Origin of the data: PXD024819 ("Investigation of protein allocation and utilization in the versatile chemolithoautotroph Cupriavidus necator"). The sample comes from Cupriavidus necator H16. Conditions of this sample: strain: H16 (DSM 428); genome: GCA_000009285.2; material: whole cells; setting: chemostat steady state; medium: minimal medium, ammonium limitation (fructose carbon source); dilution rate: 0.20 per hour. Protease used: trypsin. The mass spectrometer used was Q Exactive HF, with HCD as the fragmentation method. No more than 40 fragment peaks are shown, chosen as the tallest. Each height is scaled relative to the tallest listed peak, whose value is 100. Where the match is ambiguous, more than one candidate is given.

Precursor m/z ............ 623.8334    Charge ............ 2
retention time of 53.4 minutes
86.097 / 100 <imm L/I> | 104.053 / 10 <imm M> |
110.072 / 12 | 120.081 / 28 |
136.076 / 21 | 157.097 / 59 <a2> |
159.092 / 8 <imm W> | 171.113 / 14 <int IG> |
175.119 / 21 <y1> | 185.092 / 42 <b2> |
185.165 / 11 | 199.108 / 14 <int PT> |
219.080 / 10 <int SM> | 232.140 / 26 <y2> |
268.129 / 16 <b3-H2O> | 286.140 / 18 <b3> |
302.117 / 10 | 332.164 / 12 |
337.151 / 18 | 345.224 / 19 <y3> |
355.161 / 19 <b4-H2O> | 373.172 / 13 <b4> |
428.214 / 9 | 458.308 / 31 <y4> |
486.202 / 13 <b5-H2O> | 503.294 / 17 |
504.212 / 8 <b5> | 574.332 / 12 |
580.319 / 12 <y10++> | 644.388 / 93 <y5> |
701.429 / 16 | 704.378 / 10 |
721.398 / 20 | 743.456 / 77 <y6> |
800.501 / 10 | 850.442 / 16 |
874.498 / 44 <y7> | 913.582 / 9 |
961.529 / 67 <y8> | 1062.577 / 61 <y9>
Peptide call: SPTSMVWLIGR (near certain, 99%)
Mods: none | Theoretical neutral mass: 1245.6540 Da | Share of listed intensity explained: 77% | From protein: DUF1254 domain-containing protein (H16_B1582, Q0K0V5) | Protein positions: 170-180 | Protein's organism: Cupriavidus necator